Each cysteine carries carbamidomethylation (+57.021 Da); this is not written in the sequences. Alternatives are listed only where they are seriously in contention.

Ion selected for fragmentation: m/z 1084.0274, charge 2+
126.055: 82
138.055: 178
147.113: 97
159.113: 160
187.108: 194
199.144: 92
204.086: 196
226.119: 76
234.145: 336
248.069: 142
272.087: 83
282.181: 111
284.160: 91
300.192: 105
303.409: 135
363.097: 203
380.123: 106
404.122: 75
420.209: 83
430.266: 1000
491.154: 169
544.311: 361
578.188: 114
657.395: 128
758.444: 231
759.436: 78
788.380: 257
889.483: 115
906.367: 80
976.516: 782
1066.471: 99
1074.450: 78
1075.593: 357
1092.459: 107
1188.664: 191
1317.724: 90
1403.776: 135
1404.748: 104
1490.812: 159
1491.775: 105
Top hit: SVSCDQSSQLVSMTLNPVSK (0.99)
Mods: only the fixed ones | Molecular formula: C88H151N25O34S2 | Calculated monoisotopic mass: 2166.0297 Da | Mass error: +4.9 ppm | Matched intensity: 73% | Protein match: Polymeric immunoglobulin receptor (Pigr, O70570) | Location: 519-538 | Cleavage: one end was not made by the enzyme | Order not shown by the fragments: S1-V2, S3-Q6, S8-Q9, P17-V18
Fragment matches:
147.11 y(1)
234.15 y(2)
430.27 y(4)
544.31 y(5)
657.40 y(6)
758.44 y(7)
889.48 y(8)
976.52 y(9)
1075.59 y(10)
1188.66 y(11)
1403.78 y(13)
1490.81 y(14)
187.11 b(2)
1092.46 b(10)
1074.45 b(10)-H2O
159.11 a(2)
248.07 SC internal
282.18 LVS-H2O internal
284.16 PVS internal
300.19 LVS internal
363.10 SCD internal
404.12 CDQ internal
491.15 SCDQ internal

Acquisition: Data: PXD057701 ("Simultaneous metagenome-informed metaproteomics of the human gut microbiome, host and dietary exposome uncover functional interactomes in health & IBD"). Organisms in this study: Homo sapiens and Mus musculus. Proteolytic enzyme: trypsin. Spectra were acquired by HCD fragmentation.